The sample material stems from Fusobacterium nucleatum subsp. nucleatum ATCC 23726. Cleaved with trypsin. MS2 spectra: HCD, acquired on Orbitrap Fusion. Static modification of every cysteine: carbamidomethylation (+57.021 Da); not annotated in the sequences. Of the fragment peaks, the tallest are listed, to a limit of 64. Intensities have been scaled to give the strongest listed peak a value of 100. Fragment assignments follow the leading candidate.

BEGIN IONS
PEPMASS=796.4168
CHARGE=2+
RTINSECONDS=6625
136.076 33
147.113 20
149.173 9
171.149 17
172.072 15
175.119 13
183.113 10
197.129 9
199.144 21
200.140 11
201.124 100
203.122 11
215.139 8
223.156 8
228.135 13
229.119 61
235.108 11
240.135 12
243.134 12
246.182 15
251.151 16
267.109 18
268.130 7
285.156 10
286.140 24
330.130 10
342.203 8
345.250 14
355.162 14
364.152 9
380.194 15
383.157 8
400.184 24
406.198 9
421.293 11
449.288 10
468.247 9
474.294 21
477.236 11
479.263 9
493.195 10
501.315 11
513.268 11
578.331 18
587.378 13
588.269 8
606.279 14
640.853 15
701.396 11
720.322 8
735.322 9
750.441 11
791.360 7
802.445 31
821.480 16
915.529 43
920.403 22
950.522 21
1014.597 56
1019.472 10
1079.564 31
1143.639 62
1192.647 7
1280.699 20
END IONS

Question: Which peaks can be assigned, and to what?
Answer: y1 (147.113), y2 (246.182), y3 (345.250), y4 (474.294), y5 (587.378), y6 (750.441), y7 (821.480), y8 (950.522), y9 (1079.564), y10 (1192.647), b2 (229.119), b3 (286.140), b4 (400.184), b5 (513.268), b3-H2O (268.130), b4-NH3 (383.157), a2 (201.124), internal LGN (285.156), internal EEA (330.130), internal IEV (342.203), internal EAY (364.152), internal YIE (406.198), internal EAYI (477.236), internal EEAY (493.195), immonium Y (136.076)

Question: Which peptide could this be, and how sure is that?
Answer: DLGNIEEAYIEVVK (firm)
Further peaks fit a co-eluting peptide: KEEDFAAEVAAQING/2 at m/z 796.38, with b6 (720.322), b7 (791.360), b8 (920.403), b9 (1019.472)